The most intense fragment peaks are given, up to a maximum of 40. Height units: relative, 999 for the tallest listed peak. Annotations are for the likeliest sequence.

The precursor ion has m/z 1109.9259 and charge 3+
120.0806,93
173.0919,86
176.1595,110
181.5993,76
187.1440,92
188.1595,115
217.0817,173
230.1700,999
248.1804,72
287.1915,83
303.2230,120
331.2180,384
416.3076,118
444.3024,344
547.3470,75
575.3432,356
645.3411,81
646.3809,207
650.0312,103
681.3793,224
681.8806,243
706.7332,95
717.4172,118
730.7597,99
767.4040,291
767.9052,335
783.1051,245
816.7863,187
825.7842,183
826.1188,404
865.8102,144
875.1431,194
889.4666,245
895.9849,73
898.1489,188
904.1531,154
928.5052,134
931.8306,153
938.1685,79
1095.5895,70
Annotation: 331.2180 (b1), 444.3024 (b2), 575.3432 (b3), 646.3809 (b4), 717.4172 (b5), 889.4666 (b7), 681.3793 (b9 2+), 767.4040 (b11 2+), 217.0817 (y2-H2O), 303.2230 (a1), 416.3076 (a2), 547.3470 (a3), 645.3411 (internal GDK[+229.1629]D), 120.0806 (imm(F)), 230.1700 (intact tag), 681.8806 (b9 2+ M+1), 767.9052 (b11 2+ M+1)
Possible sequences:
#1 [+229.1629]-TLMAAGDK[+229.1629]DGDGK[+229.1629]IGVEEFSTLVAES	fairly high, 90%
Modifications: a TMT 6/10/11-plex tag on the N-terminus, a TMT 6/10/11-plex tag on K8 and a TMT 6/10/11-plex tag on K13
Calculated monoisotopic mass: 3326.7524 Da
Precursor error: +1.0 ppm
Intensity explained: 58%
Source protein: Parvalbumin alpha (Pvalb, P02625)
Species: Rattus norvegicus

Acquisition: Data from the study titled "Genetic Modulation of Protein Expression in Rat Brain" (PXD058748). Taxon: Rattus norvegicus. Sample details: material: whole brain. The digest was prepared with trypsin. The measurements used Orbitrap Fusion as the mass spectrometer and HCD for fragmentation.